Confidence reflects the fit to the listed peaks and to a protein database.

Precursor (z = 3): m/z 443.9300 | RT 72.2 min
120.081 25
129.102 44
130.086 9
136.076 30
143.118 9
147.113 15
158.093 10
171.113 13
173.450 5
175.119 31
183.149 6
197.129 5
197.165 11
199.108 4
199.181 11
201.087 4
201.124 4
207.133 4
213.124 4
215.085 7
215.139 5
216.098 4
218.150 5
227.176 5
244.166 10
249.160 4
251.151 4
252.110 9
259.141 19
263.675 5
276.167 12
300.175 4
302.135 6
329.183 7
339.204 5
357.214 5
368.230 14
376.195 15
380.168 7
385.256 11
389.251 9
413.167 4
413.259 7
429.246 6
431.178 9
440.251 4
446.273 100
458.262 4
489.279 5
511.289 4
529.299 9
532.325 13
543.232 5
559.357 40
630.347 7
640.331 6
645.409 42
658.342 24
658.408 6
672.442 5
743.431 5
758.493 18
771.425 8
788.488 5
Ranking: {"KVETAEILGITR": "secure, 99%"}
Modifications: none
Formula: C58H104N16O19
Theoretical neutral mass: 1328.7664 Da
Precursor mass error: +1.4 ppm
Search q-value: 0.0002
Protein: DNA-binding transcriptional regulator NtrC (HMPREF0397_1031, D5RCU6)
Order not fixed by the main ion series: K1-E3
Explained peaks:
120.081 25 ?
129.102 44 ?
130.086 9 ?
136.076 30 ?
143.118 9 ?
147.113 15 ?
158.093 10 y(1)-NH3
171.113 13 ?
173.450 5 ?
175.119 31 y(1)
183.149 6 ?
197.129 5 ?
197.165 11 ?
199.108 4 ?
199.181 11 ?
201.087 4 ?
201.124 4 ?
207.133 4 ?
213.124 4 ?
215.085 7 ?
215.139 5 ?
216.098 4 ?
218.150 5 ?
227.176 5 ?
244.166 10 ?
249.160 4 ?
251.151 4 ?
252.110 9 ?
259.141 19 y(2)-NH3
263.675 5 ?
276.167 12 y(2)
300.175 4 ?
302.135 6 int ETA
329.183 7 ?
339.204 5 b(3)-H2O
357.214 5 b(3)
368.230 14 ?
376.195 15 ?
380.168 7 ?
385.256 11 ?
389.251 9 y(3)
413.167 4 ?
413.259 7 ?
429.246 6 y(4)-NH3
431.178 9 int ETAE
440.251 4 b(4)-H2O
446.273 100 y(4)
458.262 4 b(4)
489.279 5 ?
511.289 4 b(5)-H2O
529.299 9 b(5)
532.325 13 ?
543.232 5 ?
559.357 40 y(5)
630.347 7 a(6)
640.331 6 b(6)-H2O
645.409 42 ?
658.342 24 b(6)
658.408 6 ?
672.442 5 y(6)
743.431 5 a(7)
758.493 18 ?
771.425 8 b(7)
788.488 5 ?

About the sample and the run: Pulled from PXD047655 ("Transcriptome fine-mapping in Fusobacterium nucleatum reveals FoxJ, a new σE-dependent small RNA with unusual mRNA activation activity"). Organism(s): Fusobacterium nucleatum subsp. nucleatum ATCC 23726. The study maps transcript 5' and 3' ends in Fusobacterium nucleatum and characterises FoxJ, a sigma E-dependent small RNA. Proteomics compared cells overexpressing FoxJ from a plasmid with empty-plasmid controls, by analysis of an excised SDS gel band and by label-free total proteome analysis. The sample: strain: ATCC 23726; material: cells; genome: NZ_CP028109.1. The enzyme used for digestion was trypsin. Tandem mass spectra were obtained on Orbitrap Fusion by means of HCD fragmentation.